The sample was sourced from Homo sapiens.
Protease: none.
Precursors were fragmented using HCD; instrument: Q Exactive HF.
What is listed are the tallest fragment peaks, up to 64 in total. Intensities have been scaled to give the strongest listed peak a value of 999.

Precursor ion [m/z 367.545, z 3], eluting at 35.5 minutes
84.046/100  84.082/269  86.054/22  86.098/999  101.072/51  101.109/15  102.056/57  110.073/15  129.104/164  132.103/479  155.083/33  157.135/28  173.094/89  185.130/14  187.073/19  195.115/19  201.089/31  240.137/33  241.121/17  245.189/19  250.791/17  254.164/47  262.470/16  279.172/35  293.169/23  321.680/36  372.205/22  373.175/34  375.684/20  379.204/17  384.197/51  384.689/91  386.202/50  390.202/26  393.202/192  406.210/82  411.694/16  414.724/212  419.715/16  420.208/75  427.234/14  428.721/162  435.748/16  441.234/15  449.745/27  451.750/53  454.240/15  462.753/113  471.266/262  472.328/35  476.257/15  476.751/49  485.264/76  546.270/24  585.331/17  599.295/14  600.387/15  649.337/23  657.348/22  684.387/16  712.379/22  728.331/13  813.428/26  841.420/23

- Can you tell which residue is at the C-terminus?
  Leucine or isoleucine [L/I].

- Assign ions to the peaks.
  {"imm(L/I)": 86.098, "y(1)": 132.103, "imm(K-NH3)": 84.082, "b(6)²⁺": 393.202, "b(7)²⁺": 428.721, "imm(E-H2O)": 84.046, "b(6)-NH3²⁺": 384.689, "b(8)²⁺": 485.264, "b(7)-NH3²⁺": 420.208, "imm(E)": 102.056, "imm(Q)": 101.072, "b(6)-H2O²⁺": 384.197, "b(8)-NH3²⁺": 476.751, "y(4)": 472.328, "b(3)": 373.175, "b(2)-H2O": 240.137, "int. AL-CO": 157.135, "y(2)": 245.189, "b(2)-NH3": 241.121, "b(7)-H2O²⁺": 419.715, "a(1)": 101.109, "y(5)": 600.387, "b(8)-H2O²⁺": 476.257, "int. AL": 185.130}

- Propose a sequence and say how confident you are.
  KEDQQRALL
ID confidence: 99%
Alternative assignments: none

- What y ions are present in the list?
  y1, y2, y4 and y5.

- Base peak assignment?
  Ion: imm(L/I). m/z: 86.098. Corresponds to the immonium ion of leucine or isoleucine.

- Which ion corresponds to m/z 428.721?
  m/z 428.721 is assigned as b(7)²⁺, that is, the first 7 residues (KEDQQRA), charge 2+.